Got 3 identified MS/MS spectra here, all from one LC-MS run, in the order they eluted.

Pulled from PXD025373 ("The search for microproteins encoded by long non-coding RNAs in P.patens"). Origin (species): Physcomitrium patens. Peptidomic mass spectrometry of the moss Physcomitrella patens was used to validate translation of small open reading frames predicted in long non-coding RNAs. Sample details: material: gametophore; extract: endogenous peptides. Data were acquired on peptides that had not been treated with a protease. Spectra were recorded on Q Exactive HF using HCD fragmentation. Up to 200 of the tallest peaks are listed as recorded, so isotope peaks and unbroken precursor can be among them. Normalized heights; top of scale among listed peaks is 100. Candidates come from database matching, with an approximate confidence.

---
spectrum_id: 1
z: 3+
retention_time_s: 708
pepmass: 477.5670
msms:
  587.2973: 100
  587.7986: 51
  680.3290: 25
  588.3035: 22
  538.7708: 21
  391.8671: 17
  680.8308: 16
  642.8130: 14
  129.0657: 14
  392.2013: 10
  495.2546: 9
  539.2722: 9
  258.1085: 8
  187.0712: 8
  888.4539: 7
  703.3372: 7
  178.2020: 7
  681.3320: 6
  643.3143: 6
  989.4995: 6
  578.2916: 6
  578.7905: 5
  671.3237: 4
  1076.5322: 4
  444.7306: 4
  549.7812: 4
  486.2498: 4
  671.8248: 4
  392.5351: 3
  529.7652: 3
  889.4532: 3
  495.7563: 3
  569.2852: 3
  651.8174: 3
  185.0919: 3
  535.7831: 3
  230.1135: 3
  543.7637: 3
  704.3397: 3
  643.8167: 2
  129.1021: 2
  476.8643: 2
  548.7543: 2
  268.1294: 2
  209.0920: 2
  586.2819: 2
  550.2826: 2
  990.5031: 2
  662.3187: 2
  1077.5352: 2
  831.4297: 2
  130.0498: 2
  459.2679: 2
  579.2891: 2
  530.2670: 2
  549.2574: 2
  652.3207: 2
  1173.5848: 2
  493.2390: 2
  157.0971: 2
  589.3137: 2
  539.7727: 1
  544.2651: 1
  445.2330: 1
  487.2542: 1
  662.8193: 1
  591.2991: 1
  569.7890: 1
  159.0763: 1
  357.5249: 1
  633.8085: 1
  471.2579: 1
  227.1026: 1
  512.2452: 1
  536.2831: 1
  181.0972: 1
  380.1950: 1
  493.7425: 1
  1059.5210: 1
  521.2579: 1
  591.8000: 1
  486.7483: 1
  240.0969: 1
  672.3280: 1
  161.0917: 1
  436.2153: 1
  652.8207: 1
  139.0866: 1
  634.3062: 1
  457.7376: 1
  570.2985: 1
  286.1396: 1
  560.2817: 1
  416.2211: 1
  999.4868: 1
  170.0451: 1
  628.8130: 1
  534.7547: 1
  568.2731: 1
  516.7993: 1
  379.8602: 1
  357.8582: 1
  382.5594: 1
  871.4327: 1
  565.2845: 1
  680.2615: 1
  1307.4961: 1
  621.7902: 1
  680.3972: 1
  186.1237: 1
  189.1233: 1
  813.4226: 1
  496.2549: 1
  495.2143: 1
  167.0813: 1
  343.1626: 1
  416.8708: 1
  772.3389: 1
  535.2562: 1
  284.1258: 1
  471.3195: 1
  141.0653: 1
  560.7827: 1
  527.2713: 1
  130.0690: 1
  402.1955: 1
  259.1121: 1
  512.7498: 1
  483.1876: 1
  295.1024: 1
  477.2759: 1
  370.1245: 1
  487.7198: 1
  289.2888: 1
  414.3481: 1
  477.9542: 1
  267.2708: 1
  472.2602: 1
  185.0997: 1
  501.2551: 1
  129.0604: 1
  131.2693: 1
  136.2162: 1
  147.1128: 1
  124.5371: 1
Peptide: AGEPSTGKDERNLG - confident
Modified residues: none | Molecular formula: C57H95N19O24 | Organism: Physcomitrium patens
Fragment annotation: b(2) 129.0657; b(2)+i 130.0690; internal-TG-18 141.0653; internal-PS-28 157.0971; internal-TG 159.0763; internal-PS-18 167.0813; internal-PS 185.0919; internal-GK 186.1237; internal-GE 187.0712; y(2) 189.1233; internal-EP-18 209.0920; internal-EP 227.1026; a(3) 230.1135; b(3)-18 240.0969; b(3) 258.1085; b(3)+i 259.1121; internal-GEP 284.1258; y(3)-17 286.1396; internal-PSTG 343.1626; y(11)^3 391.8671; y(11)^3+i 392.2013; y(11)^3+2i 392.5351; internal-TGKD 402.1955; y(7)^2 416.2211; y(8)-17^2 436.2153; y(8)^2 444.7306; y(8)^2+i 445.2330; y(4) 459.2679; internal-PSTGK 471.2579; internal-PSTGK+i 472.2602; y(9)-18^2 486.2498; y(9)-18^2+i 486.7483; y(9)^2 495.2546; y(9)^2+i 495.7563; y(9)^2+2i 496.2549; y(10)-18^2 529.7652; y(10)-18^2+i 530.2670; y(10)^2 538.7708; y(10)^2+i 539.2722; y(10)^2+2i 539.7727; y(5)-18 570.2985; y(11)-18^2 578.2916; y(11)-18^2+i 578.7905; y(11)-18^2+2i 579.2891; internal-PSTGKD 586.2819; y(11)^2 587.2973; y(11)^2+i 587.7986; y(11)^2+2i 588.3035; b(12)^2 621.7902; y(12)-18^2 642.8130; y(12)-18^2+i 643.3143; y(12)-18^2+2i 643.8167; y(12)^2 651.8174; y(12)^2+i 652.3207; y(12)^2+2i 652.8207; y(13)-18^2 671.3237; y(13)-18^2+i 671.8248; y(13)-18^2+2i 672.3280; y(13)^2 680.3290; y(13)^2+i 680.8308; y(13)^2+2i 681.3320; y(6) 703.3372; y(6)+i 704.3397; y(7)-18 813.4226; y(7) 831.4297; y(8)-17 871.4327; y(8) 888.4539; y(8)+i 889.4532; y(9) 989.4995; y(9)+i 990.5031; y(10) 1076.5322; y(10)+i 1077.5352; y(11) 1173.5848

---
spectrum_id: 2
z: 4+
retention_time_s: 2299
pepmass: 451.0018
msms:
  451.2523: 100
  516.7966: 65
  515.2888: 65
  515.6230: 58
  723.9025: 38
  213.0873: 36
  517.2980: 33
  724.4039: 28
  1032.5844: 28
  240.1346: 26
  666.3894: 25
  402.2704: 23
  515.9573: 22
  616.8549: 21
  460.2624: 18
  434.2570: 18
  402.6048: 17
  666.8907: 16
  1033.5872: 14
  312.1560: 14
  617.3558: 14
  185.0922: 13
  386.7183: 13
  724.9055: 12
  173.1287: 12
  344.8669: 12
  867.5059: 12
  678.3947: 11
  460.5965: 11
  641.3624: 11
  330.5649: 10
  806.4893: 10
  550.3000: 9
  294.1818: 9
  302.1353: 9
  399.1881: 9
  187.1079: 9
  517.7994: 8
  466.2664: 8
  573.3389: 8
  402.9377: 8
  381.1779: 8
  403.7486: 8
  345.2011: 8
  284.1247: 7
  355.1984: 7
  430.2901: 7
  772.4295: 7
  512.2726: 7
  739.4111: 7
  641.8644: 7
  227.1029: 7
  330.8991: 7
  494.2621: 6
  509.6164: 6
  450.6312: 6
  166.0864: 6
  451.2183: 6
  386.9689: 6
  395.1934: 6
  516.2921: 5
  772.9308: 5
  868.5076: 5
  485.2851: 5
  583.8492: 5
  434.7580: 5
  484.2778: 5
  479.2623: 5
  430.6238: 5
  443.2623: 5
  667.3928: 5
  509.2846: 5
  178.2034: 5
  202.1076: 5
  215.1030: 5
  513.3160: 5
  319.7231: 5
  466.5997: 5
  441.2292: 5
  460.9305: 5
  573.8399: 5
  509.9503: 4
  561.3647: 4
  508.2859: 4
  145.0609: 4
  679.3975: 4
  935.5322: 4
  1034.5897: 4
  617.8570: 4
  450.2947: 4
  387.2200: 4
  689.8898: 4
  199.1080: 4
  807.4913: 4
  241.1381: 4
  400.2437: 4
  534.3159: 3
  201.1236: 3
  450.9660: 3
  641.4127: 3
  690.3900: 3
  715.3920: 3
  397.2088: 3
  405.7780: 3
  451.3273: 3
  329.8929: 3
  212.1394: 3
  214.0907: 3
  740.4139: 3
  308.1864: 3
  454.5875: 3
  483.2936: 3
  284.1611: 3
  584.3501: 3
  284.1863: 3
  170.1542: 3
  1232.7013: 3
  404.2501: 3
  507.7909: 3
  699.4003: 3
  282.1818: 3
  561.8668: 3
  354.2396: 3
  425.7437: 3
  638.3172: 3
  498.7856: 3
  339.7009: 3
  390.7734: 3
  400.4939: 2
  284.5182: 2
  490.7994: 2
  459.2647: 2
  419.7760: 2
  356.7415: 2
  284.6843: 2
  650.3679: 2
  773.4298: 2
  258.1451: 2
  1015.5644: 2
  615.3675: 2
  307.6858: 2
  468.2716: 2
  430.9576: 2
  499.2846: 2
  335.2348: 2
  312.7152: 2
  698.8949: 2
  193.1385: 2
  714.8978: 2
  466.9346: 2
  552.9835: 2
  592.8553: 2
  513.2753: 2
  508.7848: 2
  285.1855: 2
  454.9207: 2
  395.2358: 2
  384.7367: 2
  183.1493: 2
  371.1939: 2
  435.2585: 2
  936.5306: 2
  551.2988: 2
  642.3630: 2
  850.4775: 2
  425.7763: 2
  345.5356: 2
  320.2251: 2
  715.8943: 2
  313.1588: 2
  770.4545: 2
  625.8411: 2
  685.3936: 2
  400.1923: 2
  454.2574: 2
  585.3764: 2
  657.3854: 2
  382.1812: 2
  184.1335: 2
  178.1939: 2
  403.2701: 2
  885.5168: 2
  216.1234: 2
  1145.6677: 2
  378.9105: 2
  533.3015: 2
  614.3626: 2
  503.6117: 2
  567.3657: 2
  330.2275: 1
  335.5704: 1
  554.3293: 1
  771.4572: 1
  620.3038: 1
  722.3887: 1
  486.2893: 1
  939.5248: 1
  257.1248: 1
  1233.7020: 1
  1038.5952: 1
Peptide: GSLPDVSLPEKKAGQKF - confident
Modified residues: none | Molecular formula: C81H133N21O25 | Organism: Physcomitrium patens
Fragment annotation: b(2) 145.0609; y(1) 166.0864; internal-SL-28 173.1287; internal-PD-28 185.0922; internal-VS 187.1079; internal-PE-28 199.1080; internal-SL 201.1236; internal-PD 213.0873; internal-PD+i 214.0907; internal-DV 215.1030; internal-PE 227.1029; y(4)^2 240.1346; internal-AGQ 257.1248; b(3) 258.1451; internal-DVS-18 284.1247; y(2) 294.1818; internal-DVS 302.1353; internal-PDV 312.1560; internal-PDV+i 313.1588; y(6)^2 339.7009; y(9)^3 344.8669; y(9)^3+i 345.2011; y(9)^3+2i 345.5356; b(4) 355.1984; y(14)^4 386.7183; y(14)^4+i 386.9689; y(14)^4+2i 387.2200; y(7)-17^2 395.2358; internal-PDVS 399.1881; internal-PDVS+i 400.1923; y(7)^2 403.7486; y(7)^2+i 404.2501; y(8)-18^2 459.2647; y(8)^2 468.2716; y(4) 479.2623; internal-PEKK 483.2936; y(9)-18^2 507.7909; y(9)-17^2 508.2859; y(9)-17^2+i 508.7848; internal-PDVSL 512.2726; internal-PDVSL+i 513.2753; y(14)^3 515.2888; y(14)^3+i 515.6230; y(14)^3+2i 515.9573; y(14)^3+3i 516.2921; y(9)^2 516.7966; y(9)^2+i 517.2980; y(9)^2+2i 517.7994; y(5) 550.3000; y(5)+i 551.2988; y(15)^3 552.9835; internal-PEKKA 554.3293; y(10)^2 573.3389; y(10)^2+i 573.8399; y(11)^2 616.8549; y(11)^2+i 617.3558; y(11)^2+2i 617.8570; b(7)-18 638.3172; y(12)-18^2 657.3854; y(12)^2 666.3894; y(12)^2+i 666.8907; y(12)^2+2i 667.3928; y(6) 678.3947; y(6)+i 679.3975; y(13)-18^2 714.8978; y(13)-17^2 715.3920; y(13)-17^2+i 715.8943; y(13)^2 723.9025; y(13)^2+i 724.4039; y(13)^2+2i 724.9055; y(14)^2 772.4295; y(14)^2+i 772.9308; y(14)^2+2i 773.4298; y(7) 806.4893; y(7)+i 807.4913; y(8) 935.5322; y(8)+i 936.5306; y(9)-17 1015.5644; y(9) 1032.5844; y(9)+i 1033.5872; y(9)+2i 1034.5897; y(10) 1145.6677; y(11) 1232.7013; y(11)+i 1233.7020

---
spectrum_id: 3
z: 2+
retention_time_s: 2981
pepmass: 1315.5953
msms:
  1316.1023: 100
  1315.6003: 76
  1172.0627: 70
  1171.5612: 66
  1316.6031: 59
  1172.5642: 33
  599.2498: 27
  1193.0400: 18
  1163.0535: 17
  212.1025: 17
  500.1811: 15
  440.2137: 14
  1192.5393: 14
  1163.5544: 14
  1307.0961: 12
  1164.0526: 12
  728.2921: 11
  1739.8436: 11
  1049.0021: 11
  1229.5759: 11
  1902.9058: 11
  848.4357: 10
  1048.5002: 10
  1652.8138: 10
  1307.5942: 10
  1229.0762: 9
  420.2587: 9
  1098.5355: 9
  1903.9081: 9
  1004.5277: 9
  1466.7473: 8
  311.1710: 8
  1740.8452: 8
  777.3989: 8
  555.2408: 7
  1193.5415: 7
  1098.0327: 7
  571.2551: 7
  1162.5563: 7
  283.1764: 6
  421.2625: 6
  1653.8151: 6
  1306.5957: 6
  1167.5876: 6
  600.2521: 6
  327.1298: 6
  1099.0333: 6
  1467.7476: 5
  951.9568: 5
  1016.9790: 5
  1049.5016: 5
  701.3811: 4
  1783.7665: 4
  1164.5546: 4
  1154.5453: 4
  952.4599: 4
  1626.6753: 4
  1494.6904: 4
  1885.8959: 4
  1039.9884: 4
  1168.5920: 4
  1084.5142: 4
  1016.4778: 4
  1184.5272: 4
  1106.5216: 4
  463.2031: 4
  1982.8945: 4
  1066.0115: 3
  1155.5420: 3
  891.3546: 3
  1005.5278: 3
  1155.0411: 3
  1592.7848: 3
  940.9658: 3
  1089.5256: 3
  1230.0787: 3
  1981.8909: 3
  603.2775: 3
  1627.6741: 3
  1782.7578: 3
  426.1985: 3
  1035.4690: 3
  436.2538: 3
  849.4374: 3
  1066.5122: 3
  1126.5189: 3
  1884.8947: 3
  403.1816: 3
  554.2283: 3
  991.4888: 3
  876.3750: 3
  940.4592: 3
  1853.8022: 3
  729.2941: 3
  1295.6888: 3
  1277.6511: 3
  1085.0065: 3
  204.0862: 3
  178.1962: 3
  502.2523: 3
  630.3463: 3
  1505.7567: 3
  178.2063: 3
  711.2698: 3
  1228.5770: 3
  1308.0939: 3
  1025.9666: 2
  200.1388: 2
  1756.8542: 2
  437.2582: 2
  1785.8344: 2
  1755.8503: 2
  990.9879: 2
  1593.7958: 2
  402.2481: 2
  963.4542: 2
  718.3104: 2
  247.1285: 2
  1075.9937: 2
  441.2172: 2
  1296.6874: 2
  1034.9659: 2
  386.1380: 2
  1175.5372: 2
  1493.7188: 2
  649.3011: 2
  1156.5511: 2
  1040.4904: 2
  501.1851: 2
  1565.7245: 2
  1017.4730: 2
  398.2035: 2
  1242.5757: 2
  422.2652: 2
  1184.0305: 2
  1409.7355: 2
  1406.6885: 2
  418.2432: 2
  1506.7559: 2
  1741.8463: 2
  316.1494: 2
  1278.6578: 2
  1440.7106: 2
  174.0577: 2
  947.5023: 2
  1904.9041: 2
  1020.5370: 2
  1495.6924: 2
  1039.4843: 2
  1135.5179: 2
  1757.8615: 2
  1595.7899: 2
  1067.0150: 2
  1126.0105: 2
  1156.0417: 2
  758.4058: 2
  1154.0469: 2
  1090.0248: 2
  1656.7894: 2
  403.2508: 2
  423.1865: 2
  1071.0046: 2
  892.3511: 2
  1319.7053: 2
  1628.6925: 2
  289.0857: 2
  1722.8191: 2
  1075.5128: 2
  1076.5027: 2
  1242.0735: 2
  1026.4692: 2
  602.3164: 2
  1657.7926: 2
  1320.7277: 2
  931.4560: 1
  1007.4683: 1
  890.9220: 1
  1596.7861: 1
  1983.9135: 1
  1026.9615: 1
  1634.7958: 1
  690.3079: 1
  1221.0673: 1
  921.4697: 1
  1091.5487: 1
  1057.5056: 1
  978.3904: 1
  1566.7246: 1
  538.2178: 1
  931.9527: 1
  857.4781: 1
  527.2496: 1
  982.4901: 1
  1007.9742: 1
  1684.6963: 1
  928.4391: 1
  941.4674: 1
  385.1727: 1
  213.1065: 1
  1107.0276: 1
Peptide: [Acetyl]-MDPNVEYSGEGNKYGVAKSVTDVE - confident
Modified residues: acetylation on the N-terminus | Molecular formula: C112H172N28O43S | Organism: Physcomitrium patens
Fragment annotation: b(1) 174.0577; internal-AK 200.1388; internal-PN 212.1025; internal-PN+i 213.1065; y(2) 247.1285; b(2) 289.0857; internal-PNV 311.1710; internal-VTD 316.1494; internal-DPN 327.1298; b(3) 386.1380; internal-SVTD 403.1816; internal-DPNV 426.1985; internal-PNVE 440.2137; internal-PNVE+i 441.2172; y(4) 463.2031; b(4) 500.1811; b(4)+i 501.1851; a(5) 571.2551; b(5) 599.2498; b(5)+i 600.2521; internal-PNVEY 603.2775; y(6) 649.3011; internal-PNVEYS 690.3079; b(6)-17 711.2698; b(6) 728.2921; b(6)+i 729.2941; y(7) 777.3989; y(8) 848.4357; y(8)+i 849.4374; b(7) 891.3546; b(7)+i 892.3511; y(9) 947.5023; y(18)^2 951.9568; y(18)^2+i 952.4599; b(8) 978.3904; y(10) 1004.5277; y(10)+i 1005.5278; y(19)-18^2 1007.4683; y(19)-18^2+i 1007.9742; y(19)^2 1016.4778; y(19)^2+i 1016.9790; y(19)^2+2i 1017.4730; b(19)-18^2 1025.9666; b(19)-18^2+i 1026.4692; b(19)^2 1034.9659; b(19)^2+i 1035.4690; y(20)-17^2 1057.5056; y(20)^2 1066.0115; y(20)^2+i 1066.5122; y(20)^2+2i 1067.0150; b(20)-17^2 1075.9937; b(20)-17^2+i 1076.5027; b(21)-18^2 1126.0105; b(21)-17^2 1126.5189; y(22)-18^2 1162.5563; y(22)-17^2 1163.0535; y(22)-17^2+i 1163.5544; y(22)-17^2+2i 1164.0526; y(22)-17^2+3i 1164.5546; y(11) 1167.5876; y(11)+i 1168.5920; y(22)^2 1171.5612; y(22)^2+i 1172.0627; y(22)^2+2i 1172.5642; b(22)-17^2 1184.0305; b(22)-17^2+i 1184.5272; b(22)^2 1192.5393; b(22)^2+i 1193.0400; b(22)^2+2i 1193.5415; y(23)^2 1229.0762; y(23)^2+i 1229.5759; y(23)^2+2i 1230.0787; b(23)^2 1242.0735; b(23)^2+i 1242.5757; y(12) 1295.6888; y(12)+i 1296.6874; precursor-18^2 1306.5957; precursor-17^2 1307.0961; precursor-17^2+i 1307.5942; precursor-17^2+2i 1308.0939; precursor^2 1315.6003; precursor^2+i 1316.1023; precursor^2+2i 1316.6031; y(13) 1409.7355; y(14) 1466.7473; y(14)+i 1467.7476; y(15) 1595.7899; y(15)+i 1596.7861; b(14) 1626.6753; b(14)+i 1627.6741; y(16)-18 1634.7958; y(16) 1652.8138; y(16)+i 1653.8151; y(17)-17 1722.8191; y(17) 1739.8436; y(17)+i 1740.8452; y(17)+2i 1741.8463; b(16) 1782.7578; b(16)+i 1783.7665; b(17) 1853.8022; y(18)-18 1884.8947; y(18)-17 1885.8959; y(18) 1902.9058; y(18)+i 1903.9081; y(18)+2i 1904.9041; b(18) 1981.8909; b(18)+i 1982.8945; b(18)+2i 1983.9135